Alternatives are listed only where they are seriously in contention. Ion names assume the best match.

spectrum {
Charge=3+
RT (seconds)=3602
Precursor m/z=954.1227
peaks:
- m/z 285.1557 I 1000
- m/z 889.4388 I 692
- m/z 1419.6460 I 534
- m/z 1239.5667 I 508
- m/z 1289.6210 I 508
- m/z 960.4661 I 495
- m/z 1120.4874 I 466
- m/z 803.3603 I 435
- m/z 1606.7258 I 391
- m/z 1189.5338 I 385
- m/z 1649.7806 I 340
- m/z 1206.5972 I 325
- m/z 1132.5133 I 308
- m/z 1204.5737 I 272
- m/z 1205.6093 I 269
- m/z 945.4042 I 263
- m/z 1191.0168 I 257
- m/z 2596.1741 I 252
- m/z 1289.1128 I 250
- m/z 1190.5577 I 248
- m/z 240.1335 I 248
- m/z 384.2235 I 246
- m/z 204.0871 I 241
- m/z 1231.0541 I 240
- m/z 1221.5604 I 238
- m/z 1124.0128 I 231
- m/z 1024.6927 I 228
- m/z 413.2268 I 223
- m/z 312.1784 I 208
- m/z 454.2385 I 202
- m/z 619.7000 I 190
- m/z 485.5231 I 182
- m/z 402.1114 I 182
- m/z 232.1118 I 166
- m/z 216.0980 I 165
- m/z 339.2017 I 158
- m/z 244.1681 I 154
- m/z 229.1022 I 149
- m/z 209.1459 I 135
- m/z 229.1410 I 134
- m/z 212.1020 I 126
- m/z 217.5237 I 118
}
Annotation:
312.1784,y2
413.2268,y3
889.4388,y7
960.4661,y8
1419.6460,y12
803.3603,y13²⁺
1189.5338,y19²⁺
285.1557,b3
384.2235,b4
Shortlist:
1. GQVVVDWTEQLWSNEEAPNQHTHR	0.90
Chemical formula: C124H182N38O41 | Bond coverage: 9 of 23 | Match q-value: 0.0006 | Measured neutral mass: 2859.346 Da | Residues the ladder does not order: G1-V3, D6-L11, S13-E16, P18-H21, H23-R24

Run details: The peptides come from proteins digested with trypsin. Spectra were acquired by HCD fragmentation.